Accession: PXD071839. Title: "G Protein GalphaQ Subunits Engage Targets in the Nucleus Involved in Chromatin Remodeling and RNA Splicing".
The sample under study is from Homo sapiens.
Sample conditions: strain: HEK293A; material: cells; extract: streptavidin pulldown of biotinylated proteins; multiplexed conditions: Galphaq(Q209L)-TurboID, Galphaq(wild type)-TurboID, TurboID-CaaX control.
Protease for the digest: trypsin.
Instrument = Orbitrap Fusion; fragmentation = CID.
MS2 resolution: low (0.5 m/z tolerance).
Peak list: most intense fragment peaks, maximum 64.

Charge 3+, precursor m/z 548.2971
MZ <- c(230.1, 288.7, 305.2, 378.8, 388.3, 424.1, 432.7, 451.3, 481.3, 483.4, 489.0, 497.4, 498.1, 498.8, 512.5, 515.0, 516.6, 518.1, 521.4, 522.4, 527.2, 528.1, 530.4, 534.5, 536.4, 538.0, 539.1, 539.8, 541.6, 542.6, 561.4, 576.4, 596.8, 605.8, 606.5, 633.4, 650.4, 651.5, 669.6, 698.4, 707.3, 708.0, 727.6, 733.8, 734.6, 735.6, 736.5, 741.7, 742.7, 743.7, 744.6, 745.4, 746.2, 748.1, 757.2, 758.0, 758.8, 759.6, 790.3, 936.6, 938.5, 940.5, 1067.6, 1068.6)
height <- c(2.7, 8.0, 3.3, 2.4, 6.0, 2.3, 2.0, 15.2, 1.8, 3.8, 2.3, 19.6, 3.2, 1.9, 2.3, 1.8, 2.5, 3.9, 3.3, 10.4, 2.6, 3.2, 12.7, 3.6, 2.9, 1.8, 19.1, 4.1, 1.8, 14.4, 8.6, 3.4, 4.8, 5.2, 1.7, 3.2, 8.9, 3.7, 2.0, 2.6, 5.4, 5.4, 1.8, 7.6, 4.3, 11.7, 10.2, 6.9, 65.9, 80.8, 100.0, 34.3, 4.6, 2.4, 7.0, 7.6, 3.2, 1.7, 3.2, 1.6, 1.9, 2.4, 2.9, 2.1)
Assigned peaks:
| m/z | ion |
|---|---|
| 451.3 | y1 |
| 497.4 | b5++ |
| 522.4 | y2 |
| 534.5 | y6++ |
| 542.6 | prec-H2O+++ |
| 561.4 | b6++ |
| 576.4 | b2 |
| 596.8 | b7++ |
| 633.4 | y3-NH3 |
| 650.4 | y3 |
| 651.5 | y3 iso1 |
| 1067.6 | y6 |
| 1068.6 | y6 iso1 |
Peptide call: [+304.2071]-RDC[+57.0215]QEQAK[+304.2071], 0.99
Error: -3.6 ppm
Bond coverage: 4 of 7
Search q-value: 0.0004
From protein: Nucleoprotein TPR (TPR, P12270)
Location: 1066-1073
Organism: Homo sapiens
Measured neutral mass: 1641.869 Da